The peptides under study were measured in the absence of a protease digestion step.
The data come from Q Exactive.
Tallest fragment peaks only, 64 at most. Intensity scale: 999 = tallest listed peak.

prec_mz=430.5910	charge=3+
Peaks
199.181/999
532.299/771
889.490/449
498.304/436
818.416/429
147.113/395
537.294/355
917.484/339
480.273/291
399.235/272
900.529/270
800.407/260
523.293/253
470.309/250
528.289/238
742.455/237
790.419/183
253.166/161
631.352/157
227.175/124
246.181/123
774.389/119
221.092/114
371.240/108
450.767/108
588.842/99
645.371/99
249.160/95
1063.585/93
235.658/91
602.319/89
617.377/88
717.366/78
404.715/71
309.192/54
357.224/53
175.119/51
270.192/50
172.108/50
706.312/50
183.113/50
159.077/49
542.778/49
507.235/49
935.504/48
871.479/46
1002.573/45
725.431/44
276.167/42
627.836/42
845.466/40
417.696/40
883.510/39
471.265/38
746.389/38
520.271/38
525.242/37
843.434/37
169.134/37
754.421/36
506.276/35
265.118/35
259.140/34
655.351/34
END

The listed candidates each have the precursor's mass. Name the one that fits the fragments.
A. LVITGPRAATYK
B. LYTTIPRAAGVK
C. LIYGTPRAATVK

The answer is C, LIYGTPRAATVK.

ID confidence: 99%
Peak assignments: y1+ = 147.113, a2+ = 199.181, b2+ = 227.175, y2+ = 246.181, y9++ = 450.767, y10-H2O++ = 523.293, y10++ = 532.299, y11++ = 588.842, y7-NH3+ = 725.431, y7+ = 742.455, y9+ = 900.529, y10+ = 1063.585